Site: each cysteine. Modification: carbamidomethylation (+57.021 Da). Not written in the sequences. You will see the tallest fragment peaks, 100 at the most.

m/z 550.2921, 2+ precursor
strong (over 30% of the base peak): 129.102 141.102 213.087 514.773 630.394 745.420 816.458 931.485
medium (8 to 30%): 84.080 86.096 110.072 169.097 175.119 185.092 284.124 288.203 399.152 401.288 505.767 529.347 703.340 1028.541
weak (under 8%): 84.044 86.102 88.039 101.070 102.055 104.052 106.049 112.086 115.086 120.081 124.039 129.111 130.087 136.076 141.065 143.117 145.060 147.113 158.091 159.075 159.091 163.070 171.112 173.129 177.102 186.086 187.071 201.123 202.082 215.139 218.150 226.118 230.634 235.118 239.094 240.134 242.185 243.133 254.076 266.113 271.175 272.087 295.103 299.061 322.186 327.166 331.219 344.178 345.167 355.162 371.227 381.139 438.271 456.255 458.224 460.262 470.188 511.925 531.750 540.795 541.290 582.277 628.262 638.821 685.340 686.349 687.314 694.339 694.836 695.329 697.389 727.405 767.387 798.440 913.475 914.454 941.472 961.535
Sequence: APDADTQILR
Posterior probability: 0.99
Close rivals: n/a
Modified residues: none | Molecular formula: C46H78N14O17 | Calculated mass: 1098.5669 Da | Precursor error: +2.5 ppm | Organism: Drosophila melanogaster | Peptide ends: one end was not made by the enzyme | Residues whose order the peaks leave open: none
Marked peaks: immonium Q-NH3 84.044; immonium L/I 86.096; immonium D 88.039; immonium Q 101.070; immonium R-NH3 112.086; a2 141.102; y1-NH3 158.091; DA-CO internal 159.075; b2 169.097; y1 175.119; PD-CO internal 185.092; DA internal 187.071; PD internal 213.087; b3-H2O 266.113; y2-NH3 271.175; b3 284.124; y2 288.203; a4 327.166; b4 355.162; PDAD internal 399.152; y3 401.288; DTQI internal 458.224; b5 470.188; y9-H2O(2+) 505.767; y9(2+) 514.773; y4 529.347; precursor-H2O(2+) 541.290; PDADTQ internal 628.262; y5 630.394; y6-H2O 727.405; y6 745.420; y7-H2O 798.440; y7 816.458; y8-H2O 913.475; y8-NH3 914.454; y8 931.485; y9 1028.541

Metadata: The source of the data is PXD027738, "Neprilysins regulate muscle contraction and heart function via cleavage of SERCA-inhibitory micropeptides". The specimen is from Drosophila melanogaster. The study asks how the Drosophila endopeptidase Neprilysin 4 (Nep4) regulates SERCA-inhibitory Sarcolamban micropeptides, and through them muscle contraction and heart function. In this dataset, anti-GFP pull-downs from third instar larvae expressing GFP-tagged Nep4 in muscle were run to find interaction partners. Label-free quantification was planned against GFP-only control genotypes. Sample conditions: material: third instar larvae; genotype: mef2-Gal4 > UAS-Nep4A::roGFP (muscle overexpression of GFP-tagged Nep4); treatment: bait: Nep4A::roGFP; extract: anti-GFP pull-down, on-bead tryptic digest. The digesting enzyme was trypsin. Acquisition instrument: Q Exactive.